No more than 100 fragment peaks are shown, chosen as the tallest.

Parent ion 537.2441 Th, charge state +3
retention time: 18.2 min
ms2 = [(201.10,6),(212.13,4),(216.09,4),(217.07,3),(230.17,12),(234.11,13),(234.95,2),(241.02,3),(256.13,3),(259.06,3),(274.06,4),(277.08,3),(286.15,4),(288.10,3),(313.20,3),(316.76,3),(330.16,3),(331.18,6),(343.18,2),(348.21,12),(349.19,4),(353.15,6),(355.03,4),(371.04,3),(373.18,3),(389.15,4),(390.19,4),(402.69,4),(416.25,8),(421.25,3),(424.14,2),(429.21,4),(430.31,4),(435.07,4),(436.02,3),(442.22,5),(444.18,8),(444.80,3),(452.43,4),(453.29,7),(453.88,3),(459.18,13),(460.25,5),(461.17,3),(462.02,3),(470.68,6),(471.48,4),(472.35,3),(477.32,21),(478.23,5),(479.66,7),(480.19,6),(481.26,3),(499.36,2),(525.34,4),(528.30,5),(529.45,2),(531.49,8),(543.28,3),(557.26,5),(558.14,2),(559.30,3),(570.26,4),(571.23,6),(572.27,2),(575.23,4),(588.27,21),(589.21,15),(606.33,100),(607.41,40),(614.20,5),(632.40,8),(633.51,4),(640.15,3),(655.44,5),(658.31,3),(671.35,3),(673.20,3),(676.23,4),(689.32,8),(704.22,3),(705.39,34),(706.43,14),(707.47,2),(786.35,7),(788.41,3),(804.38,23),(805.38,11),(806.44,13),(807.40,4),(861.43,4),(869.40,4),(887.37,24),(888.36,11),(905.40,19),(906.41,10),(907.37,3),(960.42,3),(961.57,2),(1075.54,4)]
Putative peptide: TKGETDGDTVEENSK, probability 99%
Mods: none | Calculated mass: 1608.7115 Da | Explained intensity: 59% | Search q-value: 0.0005 | Measured neutral mass: 1608.710 Da | Order not shown by the fragments: T1-K2, G3-E4, T5-D6, S14-K15
What each peak is: 212.13: b2-H2O+ | 230.17: b2+ | 234.11: y2+ | 348.21: y3+ | 416.25: b4+ | 459.18: y4-H2O+ | 477.32: y4+ | 478.23: y4+ isotope | 588.27: y5-H2O+ | 606.33: y5+ | 607.41: y5+ isotope | 632.40: b6+ | 633.51: b6+ isotope | 689.32: b7+ | 705.39: y6+ | 706.43: y6+ isotope | 804.38: b8+ | 805.38: b8+ isotope | 806.44: y7+ | 807.40: y7+ isotope | 887.37: b9-H2O+ | 888.36: b9-H2O+ isotope | 905.40: b9+ | 906.41: b9+ isotope

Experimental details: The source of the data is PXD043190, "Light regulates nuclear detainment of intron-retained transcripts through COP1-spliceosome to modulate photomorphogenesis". Species of origin: Arabidopsis thaliana. Sample conditions: genotype: DCS6 overexpression (YFP tag); treatment: immunoprecipitation bait DCS6 (YFP tag). Peptides were produced with trypsin as the protease. Instrument: Orbitrap Fusion (fragmentation by HCD). Low-resolution MS/MS; allow 0.5 m/z on fragment masses.